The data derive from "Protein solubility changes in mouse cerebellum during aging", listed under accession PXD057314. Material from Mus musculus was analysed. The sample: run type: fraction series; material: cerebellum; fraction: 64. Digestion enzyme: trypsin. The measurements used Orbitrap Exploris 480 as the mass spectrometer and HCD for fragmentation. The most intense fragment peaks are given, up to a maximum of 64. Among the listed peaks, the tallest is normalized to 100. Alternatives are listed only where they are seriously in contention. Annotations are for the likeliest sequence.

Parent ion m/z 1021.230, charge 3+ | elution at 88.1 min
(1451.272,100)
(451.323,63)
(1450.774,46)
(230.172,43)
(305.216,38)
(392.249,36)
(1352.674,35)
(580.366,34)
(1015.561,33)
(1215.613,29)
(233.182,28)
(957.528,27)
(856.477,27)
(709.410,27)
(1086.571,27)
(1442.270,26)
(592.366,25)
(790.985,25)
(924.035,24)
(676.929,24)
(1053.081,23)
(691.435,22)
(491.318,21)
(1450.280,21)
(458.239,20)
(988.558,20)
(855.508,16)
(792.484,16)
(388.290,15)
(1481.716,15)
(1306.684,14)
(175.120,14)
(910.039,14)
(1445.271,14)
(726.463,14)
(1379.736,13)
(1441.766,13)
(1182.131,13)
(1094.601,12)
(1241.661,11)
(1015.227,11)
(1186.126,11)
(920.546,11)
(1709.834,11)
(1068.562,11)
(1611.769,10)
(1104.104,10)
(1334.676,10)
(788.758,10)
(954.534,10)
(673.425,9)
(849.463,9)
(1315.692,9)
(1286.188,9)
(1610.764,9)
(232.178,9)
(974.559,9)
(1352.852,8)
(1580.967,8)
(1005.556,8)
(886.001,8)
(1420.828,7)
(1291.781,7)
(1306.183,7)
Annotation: 451.323 [y1 +K[TMTpro]], 580.366 [y2 +E], 709.410 [y3 +E], 856.477 [y4 +F], 957.528 [y5 +T], 1086.571 [y6 +E], 1215.613 [y7 +E], 1352.674 [y8 +H], 1481.716 [y9 +E], 1610.764 [y10 +E], 1709.834 [y11 +V], 1186.126 [y14^2+ +TQK[TMTpro]], 1286.188 [y16^2+ +TV], 392.249 [b1 +[TMTpro]-S], 491.318 [b2 +V], 592.366 [b3 +T], 691.435 [b4 +V], 792.484 [b5 +T], 920.546 [b6 +Q], 1352.852 [b7 +K[TMTpro]], 676.929 [b7^2+], 726.463 [b8^2+ +V], 1580.967 [b9 +E], 790.985 [b9^2+], 855.508 [b10^2+ +E], 924.035 [b11^2+ +H], 988.558 [b12^2+ +E], 1053.081 [b13^2+ +E], 1241.661 [b16^2+ +TFE], 1306.183 [b17^2+ +E], 1068.562 [y6-H2O], 1334.676 [y8-H2O], 673.425 [b4-H2O], 1094.601 [b14-H2O^2+], 1015.227 [precursor-H2O^3+], 1015.561 [precursor-NH3^3+], 305.216 [whole tag], 1306.684 [b17^2+ isotope], 1611.769 [y10 isotope]
Suggested sequence: [TMTpro]-SVTVTQK[TMTpro]VEEHEETFEEK[TMTpro]
Match confidence: confident, 99%
Competing matches: nothing close
Mods: a TMTpro tag on the N-terminus, a TMTpro tag on K7 and a TMTpro tag on K18
Chemical formula: C116[13C]21H220N26[15N]6O45
Matched intensity: 62%
Bond coverage: 17 of 17
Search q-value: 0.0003
Source protein: Neurofilament medium polypeptide (Nefm, P08553)
Measured neutral mass: 3060.668 Da
Residues whose order the peaks leave open: none